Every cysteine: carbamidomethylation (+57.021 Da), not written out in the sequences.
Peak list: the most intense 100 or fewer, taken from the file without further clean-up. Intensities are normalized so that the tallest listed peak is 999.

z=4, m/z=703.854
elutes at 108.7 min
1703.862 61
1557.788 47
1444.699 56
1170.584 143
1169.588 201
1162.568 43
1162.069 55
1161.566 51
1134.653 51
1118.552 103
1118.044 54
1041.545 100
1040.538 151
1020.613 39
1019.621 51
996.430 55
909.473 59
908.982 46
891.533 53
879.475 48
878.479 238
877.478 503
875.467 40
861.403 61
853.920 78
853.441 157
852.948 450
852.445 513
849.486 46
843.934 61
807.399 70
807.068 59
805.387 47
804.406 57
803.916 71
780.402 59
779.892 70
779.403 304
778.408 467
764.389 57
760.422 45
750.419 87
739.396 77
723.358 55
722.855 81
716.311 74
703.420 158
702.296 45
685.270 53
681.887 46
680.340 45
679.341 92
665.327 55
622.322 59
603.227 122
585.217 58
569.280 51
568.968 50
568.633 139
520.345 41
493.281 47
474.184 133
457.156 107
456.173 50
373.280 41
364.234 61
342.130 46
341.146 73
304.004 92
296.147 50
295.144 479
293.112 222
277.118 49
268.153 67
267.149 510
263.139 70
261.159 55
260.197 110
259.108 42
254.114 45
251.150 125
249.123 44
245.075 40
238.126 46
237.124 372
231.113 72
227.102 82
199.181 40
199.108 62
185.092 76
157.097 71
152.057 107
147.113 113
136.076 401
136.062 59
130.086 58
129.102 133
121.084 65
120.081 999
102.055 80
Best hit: FFVPSSSDELPEDDLDKNKEFLIK
Chance of being right: 0.99
Mods: none
Chemical formula: C128H194N28O43
Theoretical neutral mass: 2811.3855 Da
Share of listed intensity explained: 46%
Backbone bonds with an ion: 17 of 23
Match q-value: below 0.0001
Residues the ladder does not order: S7-E9, D14-L15, N18-E20
What each peak is:
- 102.055: imm(E)
- 120.081: imm(F)
- 121.084: imm(F) isotope
- 129.102: y1-H2O
- 130.086: y1-NH3
- 147.113: y1
- 260.197: y2
- 267.149: a2
- 268.153: a2 isotope
- 295.144: b2
- 296.147: b2 isotope
- 342.130: int(PED)
- 373.280: y3
- 457.156: int(PEDD)
- 474.184: int(PSSSD)
- 520.345: y4
- 568.633: y14+++
- 568.968: y14+++ isotope
- 603.227: int(PSSSDE)
- 665.327: b6
- 681.887: y11++
- 685.270: int(PEDDLD)
- 739.396: y12++
- 803.916: y13++
- 807.068: y21+++
- 807.399: y21+++ isotope
- 843.934: y14-NH3++
- 852.445: y14++
- 852.948: y14++ isotope
- 891.533: y7
- 908.982: y15++
- 996.430: b9
- 1019.621: y8
- 1118.044: y19++
- 1118.552: y19++ isotope
- 1134.653: y9
- 1161.566: y20++
- 1162.069: y20++ isotope
- 1162.568: y20++ 2nd isotope
- 1703.862: y14

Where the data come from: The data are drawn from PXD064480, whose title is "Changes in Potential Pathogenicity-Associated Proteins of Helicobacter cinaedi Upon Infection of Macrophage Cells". The sample is from Helicobacter cinaedi CCUG 18818 = ATCC BAA-847. Recorded for this sample: strain: ATCC BAA-847. The proteins had been digested by trypsin. These spectra were measured on Q Exactive HF.